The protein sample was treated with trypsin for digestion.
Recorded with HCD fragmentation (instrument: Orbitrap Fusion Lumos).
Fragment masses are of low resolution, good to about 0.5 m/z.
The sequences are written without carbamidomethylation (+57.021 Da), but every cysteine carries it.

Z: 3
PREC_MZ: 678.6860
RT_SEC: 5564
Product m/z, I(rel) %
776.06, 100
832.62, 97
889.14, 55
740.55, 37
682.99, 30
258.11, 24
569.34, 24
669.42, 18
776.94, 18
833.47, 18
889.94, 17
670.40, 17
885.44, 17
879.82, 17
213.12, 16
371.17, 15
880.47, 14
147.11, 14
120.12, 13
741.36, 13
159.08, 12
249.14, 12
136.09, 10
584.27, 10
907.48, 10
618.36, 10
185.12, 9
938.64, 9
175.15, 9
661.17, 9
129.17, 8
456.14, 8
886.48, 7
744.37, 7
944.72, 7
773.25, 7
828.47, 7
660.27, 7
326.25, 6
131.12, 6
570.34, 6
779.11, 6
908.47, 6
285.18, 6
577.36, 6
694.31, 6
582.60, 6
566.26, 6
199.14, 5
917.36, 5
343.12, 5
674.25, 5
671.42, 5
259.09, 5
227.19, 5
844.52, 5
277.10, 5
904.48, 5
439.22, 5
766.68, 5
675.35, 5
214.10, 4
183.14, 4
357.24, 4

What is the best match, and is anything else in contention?
- SAVLLADEATAAPMFTNRR: 99%

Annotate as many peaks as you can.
[(175.15, "y1"), (618.36, "y11++"), (682.99, "y12++"), (740.55, "y13++"), (776.06, "y14++"), (832.62, "y15++"), (889.14, "y16++"), (938.64, "y17++"), (159.08, "b2"), (258.11, "b3"), (371.17, "b4"), (904.48, "y7-NH3"), (131.12, "a2"), (120.12, "F immonium")]

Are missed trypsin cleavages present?
n = 1; after R18.

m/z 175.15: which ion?
The annotation at m/z 175.15 is y1, which stands for the last residue (R), charge 1+.